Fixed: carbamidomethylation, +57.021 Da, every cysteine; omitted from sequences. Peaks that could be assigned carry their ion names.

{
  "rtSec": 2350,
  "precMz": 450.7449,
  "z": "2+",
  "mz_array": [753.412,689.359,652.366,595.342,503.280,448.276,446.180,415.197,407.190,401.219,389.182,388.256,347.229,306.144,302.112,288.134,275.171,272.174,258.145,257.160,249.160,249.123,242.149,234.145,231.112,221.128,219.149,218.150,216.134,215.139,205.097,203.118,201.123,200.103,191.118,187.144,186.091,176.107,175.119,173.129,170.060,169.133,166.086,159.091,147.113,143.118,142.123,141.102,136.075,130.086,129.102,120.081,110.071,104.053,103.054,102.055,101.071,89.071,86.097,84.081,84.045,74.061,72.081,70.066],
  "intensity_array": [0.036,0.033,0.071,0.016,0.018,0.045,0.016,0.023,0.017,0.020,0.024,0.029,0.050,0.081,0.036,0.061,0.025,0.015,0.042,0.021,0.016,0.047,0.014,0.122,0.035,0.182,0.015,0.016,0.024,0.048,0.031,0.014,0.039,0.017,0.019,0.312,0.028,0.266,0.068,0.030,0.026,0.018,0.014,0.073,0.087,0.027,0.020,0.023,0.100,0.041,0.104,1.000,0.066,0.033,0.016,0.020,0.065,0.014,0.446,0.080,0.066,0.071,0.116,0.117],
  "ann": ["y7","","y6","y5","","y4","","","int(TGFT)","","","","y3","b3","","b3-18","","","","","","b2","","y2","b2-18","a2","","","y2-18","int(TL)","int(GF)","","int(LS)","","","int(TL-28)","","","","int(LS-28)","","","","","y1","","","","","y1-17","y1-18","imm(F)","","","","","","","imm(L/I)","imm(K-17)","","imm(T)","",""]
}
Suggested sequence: FTGFTLSK (99%)
Modified residues: none
Molecular formula: C43H65N9O12
Explained intensity: 66%
Bonds covered: 7 of 7
Observed mass: 899.475 Da

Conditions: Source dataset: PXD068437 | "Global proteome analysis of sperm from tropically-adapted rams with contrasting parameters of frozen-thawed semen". Species of origin: Ovis aries. Experimental condition: strain: hair sheep. Enzymatic digestion was performed using trypsin. Spectra were acquired on Q Exactive Plus.